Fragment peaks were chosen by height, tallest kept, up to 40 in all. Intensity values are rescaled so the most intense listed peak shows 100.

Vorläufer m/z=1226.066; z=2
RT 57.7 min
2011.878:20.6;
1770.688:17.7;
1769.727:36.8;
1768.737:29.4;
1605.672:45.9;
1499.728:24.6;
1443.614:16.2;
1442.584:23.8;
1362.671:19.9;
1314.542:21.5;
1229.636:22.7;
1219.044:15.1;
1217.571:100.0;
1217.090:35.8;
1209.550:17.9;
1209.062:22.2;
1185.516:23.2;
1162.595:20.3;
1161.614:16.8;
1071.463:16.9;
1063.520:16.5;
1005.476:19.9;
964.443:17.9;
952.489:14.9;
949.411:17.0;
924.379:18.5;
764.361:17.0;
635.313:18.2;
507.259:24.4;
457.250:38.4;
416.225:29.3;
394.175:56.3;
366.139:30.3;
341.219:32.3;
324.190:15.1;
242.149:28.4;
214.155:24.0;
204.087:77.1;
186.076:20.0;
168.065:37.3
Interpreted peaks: 214.155 = a_2 | 242.149 = b_2 | 324.190 = b_3-NH3 | 341.219 = b_3 | 394.175 = y_3 | 507.259 = y_4 | 635.313 = y_5 | 764.361 = y_6 | 924.379 = y_7 | 964.443 = b_15-NH3²⁺ | 1071.463 = y_8 | 1185.516 = y_9 | 1217.571 = parent-NH3²⁺ | 1314.542 = y_10 | 1362.671 = b_11-H2O | 1442.584 = y_11 | 1605.672 = y_12 | 1768.737 = y_13 | 1769.727 = y_13+i | 2011.878 = y_15
Rank 1: QIVVDKYYQENFC[+57.0215]EQIC[+57.0215]SK
Assignment confidence: 0.99
Modifications: carbamidomethylation on C13 and carbamidomethylation on C17; Calculated mass: 2450.1246 Da; Intensity explained: 54%; Cleavages seen: 14 of 18; Protein match: Complement component C6 (C6, P13671); Species: Homo sapiens; Observed mass: 2450.117 Da
Probably mixed in: ALGISPFHEHAEVVFTANDSGPR [z=2] - 416.225 = y_4 | 952.489 = b_9 | 1063.520 = y_10 | 1499.728 = y_14

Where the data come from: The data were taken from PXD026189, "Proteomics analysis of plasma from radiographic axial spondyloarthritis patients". The sample derives from Homo sapiens. Sample details: material: depleted plasma; treatment: adalimumab; clinical group: axial spondyloarthritis, responder. The enzyme used for digestion was trypsin. Instrument of acquisition: Q Exactive HF.